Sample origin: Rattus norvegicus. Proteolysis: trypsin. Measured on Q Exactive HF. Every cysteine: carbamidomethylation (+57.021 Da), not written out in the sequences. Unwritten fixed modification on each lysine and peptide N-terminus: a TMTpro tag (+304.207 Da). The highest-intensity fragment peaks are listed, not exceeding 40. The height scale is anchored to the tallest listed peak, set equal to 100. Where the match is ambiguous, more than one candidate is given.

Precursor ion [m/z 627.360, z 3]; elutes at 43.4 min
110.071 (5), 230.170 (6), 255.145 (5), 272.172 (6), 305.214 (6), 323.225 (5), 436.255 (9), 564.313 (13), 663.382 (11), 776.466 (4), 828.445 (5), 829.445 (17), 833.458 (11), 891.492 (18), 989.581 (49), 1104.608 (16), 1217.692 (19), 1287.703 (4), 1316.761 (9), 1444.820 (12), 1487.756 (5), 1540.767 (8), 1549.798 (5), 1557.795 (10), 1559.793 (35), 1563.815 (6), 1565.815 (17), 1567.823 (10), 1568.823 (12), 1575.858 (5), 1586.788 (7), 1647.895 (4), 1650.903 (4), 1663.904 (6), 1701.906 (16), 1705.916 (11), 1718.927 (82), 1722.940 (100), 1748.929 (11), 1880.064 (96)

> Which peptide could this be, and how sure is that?
MQVLN(+0.98)GNGGKPR (very high)

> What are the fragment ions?
| m/z | ion |
|---|---|
| 255.145 | y2-NH3 |
| 272.172 | y2 |
| 305.214 | tag ion |
| 436.255 | b1 |
| 564.313 | b2 |
| 663.382 | b3 |
| 776.466 | b4 |
| 891.492 | b5 |
| 989.581 | y7 |
| 1104.608 | y8 |
| 1217.692 | y9 |
| 1316.761 | y10 |
| 1444.820 | y11 |
| 1880.064 | precursor |

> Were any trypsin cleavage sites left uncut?
None present.